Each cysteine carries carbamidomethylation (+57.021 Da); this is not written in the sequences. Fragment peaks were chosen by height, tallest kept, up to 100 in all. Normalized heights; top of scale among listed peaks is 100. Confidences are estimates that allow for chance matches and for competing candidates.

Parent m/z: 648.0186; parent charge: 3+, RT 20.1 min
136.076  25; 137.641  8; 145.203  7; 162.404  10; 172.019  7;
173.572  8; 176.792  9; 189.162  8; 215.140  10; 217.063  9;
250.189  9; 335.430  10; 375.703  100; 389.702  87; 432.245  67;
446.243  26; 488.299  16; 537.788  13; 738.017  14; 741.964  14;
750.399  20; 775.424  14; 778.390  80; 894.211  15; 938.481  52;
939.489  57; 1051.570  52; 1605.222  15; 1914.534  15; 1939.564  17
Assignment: LGGREQHIIYTWQGRK
How sure: good
Monoisotopic mass: 1941.0333 Da; Bond coverage: 5 of 15; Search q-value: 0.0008; Protein: Gelsolin (LOC106584171, A0A1S3PAL0); Measured neutral mass: 1941.034 Da; Order not shown by the fragments: L1-H7, T11-W12, Q13-K16
Fragment matches:
389.702 b7++
778.390 b7
939.489 y7 M+1
1051.570 y8
938.481 y7
446.243 b8++
136.076 Imm-Y
750.399 a7
488.299 y4
775.424 y6

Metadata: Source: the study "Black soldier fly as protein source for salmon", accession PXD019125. Material from Salmo salar was analysed. The sample: material: skin mucus; time: 7 weeks of feeding. Digestion of the proteins employed trypsin. Data were collected with HCD fragmentation on Q Exactive.